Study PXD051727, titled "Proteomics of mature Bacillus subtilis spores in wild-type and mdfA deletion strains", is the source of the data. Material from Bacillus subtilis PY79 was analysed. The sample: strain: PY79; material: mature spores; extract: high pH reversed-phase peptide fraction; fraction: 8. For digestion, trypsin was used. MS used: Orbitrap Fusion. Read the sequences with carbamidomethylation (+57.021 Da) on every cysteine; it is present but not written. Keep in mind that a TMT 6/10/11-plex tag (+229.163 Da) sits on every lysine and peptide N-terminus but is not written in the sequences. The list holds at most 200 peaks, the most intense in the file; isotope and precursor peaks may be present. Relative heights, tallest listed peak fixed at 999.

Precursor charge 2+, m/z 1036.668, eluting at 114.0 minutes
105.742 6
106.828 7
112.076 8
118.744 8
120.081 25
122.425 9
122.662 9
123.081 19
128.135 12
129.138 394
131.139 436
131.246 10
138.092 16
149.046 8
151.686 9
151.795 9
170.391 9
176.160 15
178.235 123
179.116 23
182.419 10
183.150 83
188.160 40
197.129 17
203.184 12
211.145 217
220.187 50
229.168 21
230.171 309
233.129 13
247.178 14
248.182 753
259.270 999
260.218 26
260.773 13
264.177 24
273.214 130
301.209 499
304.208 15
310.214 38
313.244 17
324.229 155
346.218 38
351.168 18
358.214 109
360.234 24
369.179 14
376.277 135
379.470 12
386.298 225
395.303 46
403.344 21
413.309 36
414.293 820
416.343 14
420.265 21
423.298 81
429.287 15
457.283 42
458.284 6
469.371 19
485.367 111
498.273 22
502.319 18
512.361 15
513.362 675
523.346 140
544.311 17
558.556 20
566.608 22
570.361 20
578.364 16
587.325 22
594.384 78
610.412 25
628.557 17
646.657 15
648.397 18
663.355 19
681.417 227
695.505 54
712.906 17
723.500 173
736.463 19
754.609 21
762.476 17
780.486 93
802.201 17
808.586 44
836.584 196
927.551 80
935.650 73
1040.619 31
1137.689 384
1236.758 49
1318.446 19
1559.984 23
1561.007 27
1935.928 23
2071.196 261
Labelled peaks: 376.277 y1 +K, 523.346 y2 +F, 594.384 y3 +A, 681.417 y4 +S, 780.486 y5 +V, 927.551 y6 +F, 1137.689 y8 +PL, 1236.758 y9 +V, 1559.984 y12 +PLL, 301.209 b1 +A, 414.293 b2 +I, 513.362 b3 +V, 610.412 b4 +P, 723.500 b5 +L, 836.584 b6 +L, 935.650 b7 +V, 762.476 y5-H2O, 273.214 a1, 386.298 a2, 485.367 a3, 695.505 a5, 808.586 a6, 183.150 internal-PL-CO, 197.129 internal-VP, 211.145 internal-PL, 310.214 internal-IVP, 324.229 internal-PLL, 358.214 internal-PLF, 423.298 internal-IVPL, 457.283 internal-VPLF, 544.311 internal-PLFVS, 120.081 imm. F, 230.171 intact tag, 128.135 tag reporter, 129.138 tag reporter, 131.139 tag reporter, 458.284 internal-VPLF 13C
Possible sequences:
- AIVPLLVPLFVSAFK (confidence 99%)
Bond coverage: 13 of 14 | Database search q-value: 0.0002 | Protein match: Energy-coupling factor transporter transmembrane protein EcfT (ecfT, P70972) | Protein positions: 200-214 | Neutral mass: 2071.321 Da